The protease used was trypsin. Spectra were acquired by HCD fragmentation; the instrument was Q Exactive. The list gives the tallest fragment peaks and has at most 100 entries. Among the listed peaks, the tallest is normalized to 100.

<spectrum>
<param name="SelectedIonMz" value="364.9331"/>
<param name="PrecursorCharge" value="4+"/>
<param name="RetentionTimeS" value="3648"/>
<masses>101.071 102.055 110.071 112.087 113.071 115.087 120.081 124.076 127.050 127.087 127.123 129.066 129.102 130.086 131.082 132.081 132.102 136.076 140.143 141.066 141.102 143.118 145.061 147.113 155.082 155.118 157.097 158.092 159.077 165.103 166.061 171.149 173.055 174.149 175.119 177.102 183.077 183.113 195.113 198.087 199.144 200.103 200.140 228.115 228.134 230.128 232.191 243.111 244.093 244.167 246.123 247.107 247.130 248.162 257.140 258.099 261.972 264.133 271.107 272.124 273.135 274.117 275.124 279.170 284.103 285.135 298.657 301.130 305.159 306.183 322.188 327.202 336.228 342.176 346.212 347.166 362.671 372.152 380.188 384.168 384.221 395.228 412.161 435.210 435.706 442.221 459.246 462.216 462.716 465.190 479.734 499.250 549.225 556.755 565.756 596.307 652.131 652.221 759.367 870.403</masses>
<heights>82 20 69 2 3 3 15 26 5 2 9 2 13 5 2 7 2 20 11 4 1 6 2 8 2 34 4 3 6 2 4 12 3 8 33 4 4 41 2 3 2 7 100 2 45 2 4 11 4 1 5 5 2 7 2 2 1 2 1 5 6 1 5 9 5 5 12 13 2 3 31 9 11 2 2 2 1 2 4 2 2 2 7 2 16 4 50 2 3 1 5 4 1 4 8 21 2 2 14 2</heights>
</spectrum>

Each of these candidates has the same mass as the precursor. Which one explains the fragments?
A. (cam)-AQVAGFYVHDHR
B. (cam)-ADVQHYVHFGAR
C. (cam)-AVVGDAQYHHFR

Option C: (cam)-AVVGDAQYHHFR. b and y ions with a match: 2 for A, 5 for B and 15 for C.

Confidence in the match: strong, 85%
Matched peaks: y1 = 175.119, y2 = 322.188, y3 = 459.246, y3^2 = 230.128, y4 = 596.307, y4^2 = 298.657, y5 = 759.367, y5^2 = 380.188, y7^2 = 479.734, y9^2 = 565.756, b1 = 129.066, b2 = 228.134, b3 = 327.202, b4 = 384.221, b5 = 499.250, y1-NH3 = 158.092, y2-NH3 = 305.159, y3-NH3 = 442.221, y6-NH3 = 870.403, y6-NH3^2 = 435.706, y9-H2O^2 = 556.755, a1 = 101.071, a2 = 200.140, internal VG-CO = 129.102, internal GD-CO = 145.061, internal VG = 157.097, internal VV-CO = 171.149, internal GD = 173.055, internal VV = 199.144, internal AQ = 200.103, internal GDA = 244.093, internal HH-CO = 247.130, internal HF-CO = 257.140, internal VGD = 272.124, internal YH-CO = 273.135, internal HH = 275.124, internal HF = 285.135, internal YH = 301.130, internal GDAQ = 372.152, immonium H = 110.071, immonium R-NH3 = 112.087, immonium F = 120.081, immonium Y = 136.076